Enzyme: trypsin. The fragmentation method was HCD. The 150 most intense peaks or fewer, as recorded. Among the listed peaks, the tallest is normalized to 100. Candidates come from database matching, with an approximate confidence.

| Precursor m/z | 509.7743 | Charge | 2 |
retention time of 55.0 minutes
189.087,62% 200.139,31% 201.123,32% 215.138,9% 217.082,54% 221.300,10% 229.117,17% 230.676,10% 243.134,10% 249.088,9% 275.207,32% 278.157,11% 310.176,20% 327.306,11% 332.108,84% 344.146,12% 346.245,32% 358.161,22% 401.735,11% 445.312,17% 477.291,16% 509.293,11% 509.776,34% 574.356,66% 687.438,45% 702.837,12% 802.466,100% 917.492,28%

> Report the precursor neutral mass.
In daltons, 1017.534, from (m/z − 1.00728) × 2.

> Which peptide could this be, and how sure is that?
1) TDDIEVAKK | very high

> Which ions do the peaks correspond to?
189.087 a2; 200.139 internal AK; 201.123 internal DI-CO; 215.138 internal IE-CO; 217.082 b2; 229.117 internal DI; 243.134 internal IE; 275.207 y2; 332.108 b3; 344.146 internal DDI; 346.245 y3; 358.161 internal DIE; 401.735 y7²⁺; 445.312 y4; 509.776 precursor²⁺; 574.356 y5; 687.438 y6; 802.466 y7; 917.492 y8

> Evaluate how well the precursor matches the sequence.
The calculated m/z is 509.7744, so the error is -0.2 ppm.

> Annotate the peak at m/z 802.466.
The signal at m/z 802.466 is annotated y7: the last 7 residues (DIEVAKK), charge 1+.

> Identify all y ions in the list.
y2, y3, y4, y5, y6, y7 and y8.

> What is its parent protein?
ATP synthase subunit alpha (atpA, Q8KAW8), residues 307 to 315.